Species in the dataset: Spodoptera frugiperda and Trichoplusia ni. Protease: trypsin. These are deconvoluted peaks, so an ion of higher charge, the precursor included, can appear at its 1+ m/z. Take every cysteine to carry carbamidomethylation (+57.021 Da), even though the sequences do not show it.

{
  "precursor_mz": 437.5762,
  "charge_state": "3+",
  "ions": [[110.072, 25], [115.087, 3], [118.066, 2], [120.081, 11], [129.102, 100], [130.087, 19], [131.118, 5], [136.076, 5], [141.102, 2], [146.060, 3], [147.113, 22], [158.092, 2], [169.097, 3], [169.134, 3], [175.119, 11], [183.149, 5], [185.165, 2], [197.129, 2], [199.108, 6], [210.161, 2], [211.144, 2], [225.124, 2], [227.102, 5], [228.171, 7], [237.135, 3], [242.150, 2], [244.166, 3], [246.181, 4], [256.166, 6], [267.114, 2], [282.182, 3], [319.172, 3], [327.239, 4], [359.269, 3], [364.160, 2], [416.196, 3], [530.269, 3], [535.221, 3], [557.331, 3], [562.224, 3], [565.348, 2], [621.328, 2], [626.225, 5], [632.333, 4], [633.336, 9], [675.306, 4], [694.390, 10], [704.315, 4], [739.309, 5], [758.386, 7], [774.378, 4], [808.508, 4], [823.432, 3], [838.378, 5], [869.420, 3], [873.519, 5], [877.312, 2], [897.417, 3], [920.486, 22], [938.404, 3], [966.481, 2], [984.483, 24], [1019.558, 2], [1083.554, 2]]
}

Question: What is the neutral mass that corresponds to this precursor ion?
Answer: The m/z less the proton mass (1.00728), all multiplied by 3, is 1309.707 Da.

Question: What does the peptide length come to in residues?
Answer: Residues: 11.

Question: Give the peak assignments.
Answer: 147.113 = y1; 246.181 = y2; 359.269 = y3; 621.328 = y5; 758.386 = y6; 984.483 = y8; 1083.554 = y9; 228.171 = b2; 327.239 = b3; 129.102 = y1-H2O; 130.087 = y1-NH3; 557.331 = y5-CH4SO; 694.390 = y6-CH4SO; 823.432 = y7-CH4SO; 869.420 = y7-H2O; 920.486 = y8-CH4SO; 966.481 = y8-H2O; 1019.558 = y9-CH4SO; 210.161 = b2-H2O; 211.144 = b2-NH3; 364.160 = internal-PEH; 626.225 = internal-PEHM[Oxidation]D; 739.309 = internal-PEHM[Oxidation]DL; 110.072 = imm H

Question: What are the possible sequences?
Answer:
  VKVPEHM[Oxidation]DLVK, probability 0.99

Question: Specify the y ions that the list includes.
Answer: y1, y2, y3, y5, y6, y8 and y9.

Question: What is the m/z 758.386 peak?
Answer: The peak at m/z 758.386 is the ion y6, which here means the last 6 residues (HMDLVK), charge 1+.

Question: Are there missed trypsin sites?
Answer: 1 found, after K2.

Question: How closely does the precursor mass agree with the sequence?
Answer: Since the calculated m/z is 437.5761, the error works out to +0.3 ppm.